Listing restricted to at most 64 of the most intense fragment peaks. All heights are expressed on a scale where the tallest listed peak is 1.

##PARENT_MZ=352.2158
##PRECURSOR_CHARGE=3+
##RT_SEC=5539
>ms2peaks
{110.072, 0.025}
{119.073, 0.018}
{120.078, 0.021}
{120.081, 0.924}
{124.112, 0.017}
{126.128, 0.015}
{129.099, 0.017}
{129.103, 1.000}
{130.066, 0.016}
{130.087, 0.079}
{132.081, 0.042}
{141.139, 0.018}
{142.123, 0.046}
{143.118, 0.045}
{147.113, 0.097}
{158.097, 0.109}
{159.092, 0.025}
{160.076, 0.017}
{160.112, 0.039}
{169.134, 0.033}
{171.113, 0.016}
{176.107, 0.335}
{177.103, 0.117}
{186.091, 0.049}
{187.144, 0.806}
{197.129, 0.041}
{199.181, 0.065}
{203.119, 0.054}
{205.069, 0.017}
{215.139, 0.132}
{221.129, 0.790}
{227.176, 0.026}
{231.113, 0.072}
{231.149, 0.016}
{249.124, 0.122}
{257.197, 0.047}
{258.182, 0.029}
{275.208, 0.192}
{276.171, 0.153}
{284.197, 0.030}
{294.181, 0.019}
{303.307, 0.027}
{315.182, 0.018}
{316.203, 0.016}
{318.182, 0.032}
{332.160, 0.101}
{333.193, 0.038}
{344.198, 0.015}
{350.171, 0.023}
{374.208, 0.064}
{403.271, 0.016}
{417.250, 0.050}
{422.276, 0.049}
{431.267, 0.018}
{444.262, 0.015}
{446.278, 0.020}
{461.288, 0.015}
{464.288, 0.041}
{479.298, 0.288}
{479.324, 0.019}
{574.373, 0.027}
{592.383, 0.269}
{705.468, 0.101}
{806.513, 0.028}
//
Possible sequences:
1) TFTLLGFKK (99%)
Modified residues: none; Calculated mass: 1053.6223 Da; Matched intensity: 80%; Species: Mus musculus; Stretches of unproven order: T1-F2
Peak assignments: 129.103 y1-H2O, 120.081 F immonium, 187.144 int. TL-CO, 221.129 a2, 479.298 y4, 592.383 y5, 275.208 y2, 276.171 int. FK, 215.139 int. TL, 249.124 b2, 705.468 y6, 332.160 b3-H2O, 147.113 y1, 130.087 y1-NH3, 231.113 b2-H2O, 199.181 int. LL-CO, 422.276 y3, 257.197 y2-H2O, 143.118 int. LG-CO, 197.129 int. TL-H2O, 333.193 int. GFK, 318.182 int. LGF, 284.197 int. LLG, 258.182 y2-NH3, 806.513 y7, 227.176 int. LL, 350.171 b3, 446.278 int. LGFK, 431.267 int. LLGF, 171.113 int. LG, 461.288 y4-H2O

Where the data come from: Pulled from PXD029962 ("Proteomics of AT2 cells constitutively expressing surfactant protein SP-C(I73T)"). Organism of origin: Mus musculus. The sample: strain: C57BL/6J; material: isolated lung alveolar type 2 cells; genotype: Sftpc I73T knock-in (I73T/CreERT). The peptides result from digestion with trypsin. The fragmentation method was HCD, and the measurements were made on Q Exactive HF.